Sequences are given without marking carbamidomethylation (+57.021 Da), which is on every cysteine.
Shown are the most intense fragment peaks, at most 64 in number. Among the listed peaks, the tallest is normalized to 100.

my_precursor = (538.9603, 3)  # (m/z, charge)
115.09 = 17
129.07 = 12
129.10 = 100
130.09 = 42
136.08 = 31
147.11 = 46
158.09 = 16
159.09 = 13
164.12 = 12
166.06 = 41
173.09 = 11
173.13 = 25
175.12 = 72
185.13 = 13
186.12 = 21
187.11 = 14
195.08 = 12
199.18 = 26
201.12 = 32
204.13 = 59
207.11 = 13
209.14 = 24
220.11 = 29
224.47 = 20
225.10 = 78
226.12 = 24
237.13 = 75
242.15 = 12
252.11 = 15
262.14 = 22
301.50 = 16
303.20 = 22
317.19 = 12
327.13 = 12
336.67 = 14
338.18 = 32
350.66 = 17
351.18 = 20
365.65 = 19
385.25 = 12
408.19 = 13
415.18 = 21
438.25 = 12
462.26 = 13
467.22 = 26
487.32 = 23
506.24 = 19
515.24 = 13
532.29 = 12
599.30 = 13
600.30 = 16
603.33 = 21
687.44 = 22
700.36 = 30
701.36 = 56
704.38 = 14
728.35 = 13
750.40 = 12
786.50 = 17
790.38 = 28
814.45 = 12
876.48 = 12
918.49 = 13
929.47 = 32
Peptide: VHNPDHEVTVALVGK
Conf.: very strong, 99%
Mods: none; Calculated monoisotopic mass: 1613.8526 Da; Precursor error: +4.0 ppm; Matched intensity: 39%; Cleavages seen: 10 of 14; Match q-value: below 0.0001; Observed mass: 1613.859 Da; Residues whose order the peaks leave open: V1-H2, P4-H6, A11-L12
Marked peaks: {"y1-H2O+": 129.10, "y1-NH3+": 130.09, "y1+": 147.11, "y2-H2O+": 186.12, "y2-NH3+": 187.11, "y2+": 204.13, "a2+": 209.14, "b2+": 237.13, "y3+": 303.20, "int NPD": 327.13, "b6++": 350.66, "b3+": 351.18, "y8-NH3++": 385.25, "b7++": 415.18, "int HEVT": 467.22, "y5+": 487.32, "b9-H2O++": 506.24, "b9++": 515.24, "y7+": 687.44, "y8+": 786.50}

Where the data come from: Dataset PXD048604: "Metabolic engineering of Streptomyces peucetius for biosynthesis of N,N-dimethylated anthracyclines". The sample is from Streptomyces peucetius subsp. caesius. Proteins were cut into peptides with trypsin. The fragmentation method was HCD, and the measurements were made on Q Exactive HF.